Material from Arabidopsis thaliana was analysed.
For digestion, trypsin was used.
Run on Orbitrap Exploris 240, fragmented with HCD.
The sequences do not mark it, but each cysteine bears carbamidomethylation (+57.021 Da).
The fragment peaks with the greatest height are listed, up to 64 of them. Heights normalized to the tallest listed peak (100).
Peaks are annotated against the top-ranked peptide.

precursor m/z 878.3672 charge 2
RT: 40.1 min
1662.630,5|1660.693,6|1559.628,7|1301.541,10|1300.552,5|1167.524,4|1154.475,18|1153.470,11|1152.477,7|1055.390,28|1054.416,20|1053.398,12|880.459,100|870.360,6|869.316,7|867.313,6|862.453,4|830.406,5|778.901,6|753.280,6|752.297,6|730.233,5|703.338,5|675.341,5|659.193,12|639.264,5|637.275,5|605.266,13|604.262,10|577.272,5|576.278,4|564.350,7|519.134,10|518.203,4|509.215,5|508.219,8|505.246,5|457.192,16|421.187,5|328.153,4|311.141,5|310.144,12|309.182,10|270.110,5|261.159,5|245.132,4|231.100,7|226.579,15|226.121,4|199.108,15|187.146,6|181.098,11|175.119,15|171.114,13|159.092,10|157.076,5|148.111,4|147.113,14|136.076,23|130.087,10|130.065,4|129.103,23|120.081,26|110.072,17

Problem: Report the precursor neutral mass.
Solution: 1754.720 Da, found by subtracting 1.00728 from the m/z and multiplying the difference by 2.

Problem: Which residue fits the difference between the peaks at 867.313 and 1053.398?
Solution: Between the peaks lies a gap of 186.085, matching tryptophan (W), for which the residue mass is 186.079.

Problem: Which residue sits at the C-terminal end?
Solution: Lysine, i.e. K.

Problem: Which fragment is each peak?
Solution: 147.113 -> y1 +K | 261.159 -> y2 +N | 421.187 -> y3 +C | 508.219 -> y4 +S | 752.297 -> y6 +DE | 867.313 -> y7 +D | 1053.398 -> y8 +W | 1152.477 -> y9 +V | 199.108 -> b2 +PT | 328.153 -> b3 +E | 457.192 -> b4 +E | 604.262 -> b5 +F | 703.338 -> b6 +V | 129.103 -> y1-H2O | 130.087 -> y1-NH3 | 518.203 -> y8-H2O^2 | 181.098 -> b2-H2O | 310.144 -> b3-H2O | 171.114 -> a2 | 675.341 -> a6 | 120.081 -> immonium F | 159.092 -> immonium W

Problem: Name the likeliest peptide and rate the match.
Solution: PTEEFVWDDESCNK, 0.99

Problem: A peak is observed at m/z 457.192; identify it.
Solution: What appears at m/z 457.192 is b4, namely the first 4 residues (PTEE), charge 1+.

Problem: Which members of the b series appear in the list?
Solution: b2, b3, b4, b5 and b6.

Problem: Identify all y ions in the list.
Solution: y1, y2, y3, y4, y6, y7, y8 and y9.

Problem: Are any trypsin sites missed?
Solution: No, none.